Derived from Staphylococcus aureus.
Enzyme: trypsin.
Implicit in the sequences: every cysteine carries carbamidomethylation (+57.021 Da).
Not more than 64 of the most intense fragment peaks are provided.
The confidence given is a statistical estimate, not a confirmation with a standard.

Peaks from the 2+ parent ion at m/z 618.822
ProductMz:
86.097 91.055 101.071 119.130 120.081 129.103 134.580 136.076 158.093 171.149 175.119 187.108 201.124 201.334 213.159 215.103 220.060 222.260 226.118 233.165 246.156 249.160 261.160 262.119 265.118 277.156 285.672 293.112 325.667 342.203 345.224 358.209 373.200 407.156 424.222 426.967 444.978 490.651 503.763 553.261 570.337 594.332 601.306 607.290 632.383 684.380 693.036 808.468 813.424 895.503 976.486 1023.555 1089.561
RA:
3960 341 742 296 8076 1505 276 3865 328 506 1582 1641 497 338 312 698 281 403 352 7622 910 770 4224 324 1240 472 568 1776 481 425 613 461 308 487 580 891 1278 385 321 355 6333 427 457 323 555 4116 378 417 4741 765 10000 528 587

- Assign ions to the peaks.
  [(976.49, "y(8)"), (120.08, "F immonium"), (233.17, "a(2)"), (570.34, "y(5)"), (813.42, "y(7)"), (261.16, "b(2)"), (684.38, "y(6)"), (86.10, "L/I immonium"), (136.08, "Y immonium"), (293.11, "int. YE"), (175.12, "y(1)"), (265.12, "int. YE-CO"), (246.16, "y(2)"), (101.07, "Q immonium"), (345.22, "y(3)"), (1089.56, "y(9)"), (424.22, "b(3)"), (285.67, "y(5)++"), (407.16, "int. YEN"), (277.16, "y(5)-NH3++"), (553.26, "b(4)"), (226.12, "int. PQ"), (158.09, "y(1)-NH3")]

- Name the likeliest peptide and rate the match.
  FLYENPQVAR
Assignment confidence: confident

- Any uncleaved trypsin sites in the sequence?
  No site was missed.

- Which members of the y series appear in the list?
  y1, y2, y3, y5, y6, y7, y8 and y9.

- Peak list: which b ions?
  b2, b3 and b4.

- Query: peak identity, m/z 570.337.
  Ion y(5) is the peak at m/z 570.337: the last 5 residues (PQVAR), charge 1+.